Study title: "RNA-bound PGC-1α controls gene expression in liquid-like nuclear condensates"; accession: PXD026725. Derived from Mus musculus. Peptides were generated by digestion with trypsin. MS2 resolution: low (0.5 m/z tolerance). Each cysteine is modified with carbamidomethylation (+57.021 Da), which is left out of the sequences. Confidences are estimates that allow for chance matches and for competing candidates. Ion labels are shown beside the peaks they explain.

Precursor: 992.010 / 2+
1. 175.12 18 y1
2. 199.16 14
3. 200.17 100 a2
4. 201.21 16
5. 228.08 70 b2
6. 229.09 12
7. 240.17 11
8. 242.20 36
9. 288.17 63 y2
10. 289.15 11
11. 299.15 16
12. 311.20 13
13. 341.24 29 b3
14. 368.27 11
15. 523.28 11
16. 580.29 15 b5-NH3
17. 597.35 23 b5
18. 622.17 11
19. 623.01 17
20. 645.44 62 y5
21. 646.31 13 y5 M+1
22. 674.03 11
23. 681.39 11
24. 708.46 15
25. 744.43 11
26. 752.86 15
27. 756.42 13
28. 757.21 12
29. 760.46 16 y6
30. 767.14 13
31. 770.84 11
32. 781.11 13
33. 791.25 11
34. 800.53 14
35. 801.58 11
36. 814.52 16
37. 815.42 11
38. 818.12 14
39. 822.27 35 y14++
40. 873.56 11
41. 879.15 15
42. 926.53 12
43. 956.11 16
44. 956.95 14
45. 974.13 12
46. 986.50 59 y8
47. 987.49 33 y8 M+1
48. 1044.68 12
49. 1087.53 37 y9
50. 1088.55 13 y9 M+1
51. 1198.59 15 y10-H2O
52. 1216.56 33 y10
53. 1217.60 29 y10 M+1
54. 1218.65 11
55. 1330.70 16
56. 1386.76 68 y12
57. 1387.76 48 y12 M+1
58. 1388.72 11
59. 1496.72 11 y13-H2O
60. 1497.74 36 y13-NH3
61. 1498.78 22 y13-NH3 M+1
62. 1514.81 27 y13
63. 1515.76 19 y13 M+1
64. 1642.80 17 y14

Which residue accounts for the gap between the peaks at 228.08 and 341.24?
The gap amounts to 113.16; the matching residue is leucine or isoleucine (L/I) at residue mass 113.08.

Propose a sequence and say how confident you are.
NILKQGIETPEDQNDLR
Posterior probability: 0.99
Competing matches: none found

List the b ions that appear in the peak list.
b2, b3 and b5.

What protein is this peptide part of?
Splicing factor 1 (Sf1, Q64213), residues 224 to 240.

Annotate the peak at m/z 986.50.
Ion: y8. m/z: 986.50. Corresponds to the last 8 residues (PEDQNDLR), charge 1+.

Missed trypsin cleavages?
Total missed: 1 (after K4).